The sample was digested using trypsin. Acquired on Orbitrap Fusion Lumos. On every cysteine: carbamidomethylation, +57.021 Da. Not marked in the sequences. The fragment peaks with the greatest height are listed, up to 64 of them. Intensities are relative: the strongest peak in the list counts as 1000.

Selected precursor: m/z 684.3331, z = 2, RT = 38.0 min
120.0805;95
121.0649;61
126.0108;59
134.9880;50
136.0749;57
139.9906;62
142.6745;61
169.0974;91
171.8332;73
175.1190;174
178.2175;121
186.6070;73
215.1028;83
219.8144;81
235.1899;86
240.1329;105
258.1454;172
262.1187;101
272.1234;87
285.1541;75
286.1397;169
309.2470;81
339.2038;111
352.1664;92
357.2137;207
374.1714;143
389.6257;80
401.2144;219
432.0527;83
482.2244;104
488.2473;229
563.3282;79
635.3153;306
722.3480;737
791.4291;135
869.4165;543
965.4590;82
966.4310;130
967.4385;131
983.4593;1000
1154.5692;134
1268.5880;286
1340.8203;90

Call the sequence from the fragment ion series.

Precursor m/z 684.3331, charge 2+, neutral mass 1366.652 Da.

y ions in order from the C-terminus, measured from water plus a proton (19.018):
y1 175.1190: +156.1012 = R
y3 401.2144: +226.0954 = perhaps E + P (order unknown)
y4 488.2473: +87.0329 = S
y5 635.3153: +147.0680 = F
y6 722.3480: +87.0327 = S
y7 869.4165: +147.0685 = F
y8 983.4593: +114.0428 = N
y(n) 1268.5880: +285.1287 = perhaps E + R, or V + W (order unknown)
Between the last y ion and the whole peptide (MH+): 99.07 = V

Here is the b series, read from the N-terminus and starting from a proton (1.007):
b2 215.1028: +214.0955 = perhaps D + V (order unknown)
b3 272.1234: +57.0206 = G

Across the two ladders, b 215.1028 to the complement of y 1268.5880: 115.02 = a mass that would fit D
Across the two ladders, b 272.1234 to the complement of y 983.4593: 113.08 = L/I

Combined: V{115.02}GLNFSFS{226.0954}R. These steps give only the mass of each gap. L stands for leucine or isoleucine, which have the same mass.

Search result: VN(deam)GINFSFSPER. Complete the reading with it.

N(deam) weighs 115.027, for the gap of 115.02.
PE weighs 226.095, for the gap of 226.0954.
The whole peptide comes to 1366.652 Da, against 1366.652 measured.

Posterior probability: 99%
Peaks accounted for:
immonium F: 120.0805
y(1): 175.1190
b(2): 215.1028
internal-NF: 262.1187
b(3): 272.1234
internal-GIN: 285.1541
internal-N(deam)GI: 286.1397
y(3): 401.2144
b(5)-NH3: 482.2244
y(4): 488.2473
y(5): 635.3153
y(6): 722.3480
y(7): 869.4165
y(8)-NH3: 966.4310
y(8)-NH3 iso1: 967.4385
y(8): 983.4593
y(11): 1268.5880